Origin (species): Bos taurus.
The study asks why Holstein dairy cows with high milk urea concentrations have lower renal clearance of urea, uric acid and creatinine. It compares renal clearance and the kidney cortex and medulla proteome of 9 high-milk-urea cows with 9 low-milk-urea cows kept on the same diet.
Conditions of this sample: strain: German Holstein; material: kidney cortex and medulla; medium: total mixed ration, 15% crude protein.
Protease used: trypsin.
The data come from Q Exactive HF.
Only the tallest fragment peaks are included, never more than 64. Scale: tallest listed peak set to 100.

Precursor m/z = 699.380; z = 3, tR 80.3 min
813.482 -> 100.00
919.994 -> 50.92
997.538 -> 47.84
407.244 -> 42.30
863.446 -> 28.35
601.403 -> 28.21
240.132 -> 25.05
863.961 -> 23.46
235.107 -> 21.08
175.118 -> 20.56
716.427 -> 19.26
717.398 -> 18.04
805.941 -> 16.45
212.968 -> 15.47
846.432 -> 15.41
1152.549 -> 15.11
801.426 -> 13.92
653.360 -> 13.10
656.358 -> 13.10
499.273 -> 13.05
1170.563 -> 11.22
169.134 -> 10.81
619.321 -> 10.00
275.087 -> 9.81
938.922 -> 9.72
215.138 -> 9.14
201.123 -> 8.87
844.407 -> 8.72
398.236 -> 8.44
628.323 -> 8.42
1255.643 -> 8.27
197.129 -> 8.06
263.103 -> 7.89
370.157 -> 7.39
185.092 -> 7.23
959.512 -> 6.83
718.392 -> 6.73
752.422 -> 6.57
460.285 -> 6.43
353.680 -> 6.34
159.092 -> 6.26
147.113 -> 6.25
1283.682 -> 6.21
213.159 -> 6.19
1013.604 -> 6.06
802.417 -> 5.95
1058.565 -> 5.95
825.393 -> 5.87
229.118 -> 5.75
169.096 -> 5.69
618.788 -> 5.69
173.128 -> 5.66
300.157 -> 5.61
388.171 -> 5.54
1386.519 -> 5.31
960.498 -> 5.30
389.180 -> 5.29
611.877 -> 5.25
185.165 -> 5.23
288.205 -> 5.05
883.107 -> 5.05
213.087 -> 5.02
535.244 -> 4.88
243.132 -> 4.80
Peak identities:
mz,ion
175.118,y1 +R
288.205,y2 +I
601.403,y5 +SLL
716.427,y6 +D
813.482,y7 +P
407.244,y7^2
1013.604,y9 +SI
805.941,y14^2
863.446,y15^2 +D
919.994,y16^2 +L
1170.563,b10
398.236,y7-18^2
240.132,b2-18
1152.549,b10-18
173.128,int. SI-28
185.092,int. PD-28
185.165,int. VI-28
201.123,int. SI
213.087,int. PD
213.159,int. VI
229.118,int. LD
235.107,int. FS
Ranked matches: {"EKLDSVIEFSIPDSLLIR with a sodium ion in place of a proton (+21.982 Da) (unlocalised)": "fairly high"}
Species: Bos taurus